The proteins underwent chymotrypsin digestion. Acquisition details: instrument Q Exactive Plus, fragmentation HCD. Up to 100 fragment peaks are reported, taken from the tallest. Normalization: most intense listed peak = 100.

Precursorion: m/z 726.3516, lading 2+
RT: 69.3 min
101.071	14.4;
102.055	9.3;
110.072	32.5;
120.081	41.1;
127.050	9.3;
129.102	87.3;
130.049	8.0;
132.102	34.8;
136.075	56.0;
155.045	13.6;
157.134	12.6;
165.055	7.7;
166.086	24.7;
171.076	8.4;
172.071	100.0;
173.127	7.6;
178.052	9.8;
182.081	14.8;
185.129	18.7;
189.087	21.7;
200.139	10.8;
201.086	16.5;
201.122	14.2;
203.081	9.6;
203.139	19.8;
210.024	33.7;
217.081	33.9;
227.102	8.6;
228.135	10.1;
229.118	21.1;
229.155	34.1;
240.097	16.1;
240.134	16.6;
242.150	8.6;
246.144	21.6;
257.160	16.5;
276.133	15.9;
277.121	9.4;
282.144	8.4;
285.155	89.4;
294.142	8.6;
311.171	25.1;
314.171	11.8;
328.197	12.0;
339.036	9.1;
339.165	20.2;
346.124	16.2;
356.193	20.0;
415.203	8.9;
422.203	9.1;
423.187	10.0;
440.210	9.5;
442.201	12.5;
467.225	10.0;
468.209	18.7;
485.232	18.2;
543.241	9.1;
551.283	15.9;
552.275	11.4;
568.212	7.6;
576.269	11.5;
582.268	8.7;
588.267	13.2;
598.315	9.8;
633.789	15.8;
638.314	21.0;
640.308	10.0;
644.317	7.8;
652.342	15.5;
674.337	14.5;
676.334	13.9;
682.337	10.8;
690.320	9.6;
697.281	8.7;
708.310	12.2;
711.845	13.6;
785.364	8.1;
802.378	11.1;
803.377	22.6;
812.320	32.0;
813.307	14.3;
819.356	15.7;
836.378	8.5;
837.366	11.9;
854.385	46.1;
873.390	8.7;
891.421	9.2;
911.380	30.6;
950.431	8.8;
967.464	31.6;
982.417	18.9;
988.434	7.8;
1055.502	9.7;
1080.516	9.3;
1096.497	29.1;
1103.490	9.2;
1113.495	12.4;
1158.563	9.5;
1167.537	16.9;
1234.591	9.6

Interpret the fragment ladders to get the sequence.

The precursor has m/z 726.3516 and charge 2+, which gives a neutral mass of 1450.689 Da.

y ladder as read from the C-terminus, with water plus a proton (19.018) as the base:
y1 166.086: +147.068 = F
y2 294.142: +128.056 = Q
y3 423.187: +129.045 = E
y4 551.283: +128.096 = K
y5 638.314: +87.031 = S
y7 854.385: +216.071 = maybe D + T, or E + S; order not shown
y8 967.464: +113.079 = L/I
y9 1096.497: +129.033 = E
y10 1167.537: +71.040 = A
From the end of the y ladder to the whole peptide (MH+): 284.16 = maybe Q + R; order not shown

b-ion series, N-terminus onward, starting at 1.007 (a proton):
b2 172.071: +171.064 = maybe G + N; order not shown
b3 285.155: +113.084 = L/I
b4 356.193: +71.038 = A
b5 485.232: +129.039 = E
b6 598.315: +113.083 = L/I
b? 1158.563: +560.248 = unidentified residues
Last b -> MH+ - H2O (whole peptide): 275.12 = maybe F + Q, or K + M(+15.99); order not shown

Reading, N- to C-terminus: <171.064>LAEL<216.071>SKEQF (unresolved stretches are given as masses). L is written for L/I.

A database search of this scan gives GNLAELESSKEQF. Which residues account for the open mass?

Gap 171.064 -> GN (171.064)
Gap 216.071 -> ES (216.075)
Peptide mass: 1450.694 Da (calculated).

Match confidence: 99%
Ion assignments:
101.071,imm Q
102.055,imm E
120.081,imm F
155.045,b2-NH3+
166.086,y1+
172.071,b2+
257.160,a3+
276.133,y2-H2O+
277.121,y2-NH3+
285.155,b3+
294.142,y2+
314.171,internal-LAE
328.197,a4+
339.165,b4-NH3+
356.193,b4+
423.187,y3+
467.225,b5-H2O+
468.209,b5-NH3+
485.232,b5+
551.283,y4+
598.315,b6+
638.314,y5+
708.310,y6-NH3+
836.378,y7-H2O+
837.366,y7-NH3+
854.385,y7+
950.431,y8-NH3+
967.464,y8+
1096.497,y9+
1158.563,b11+
1167.537,y10+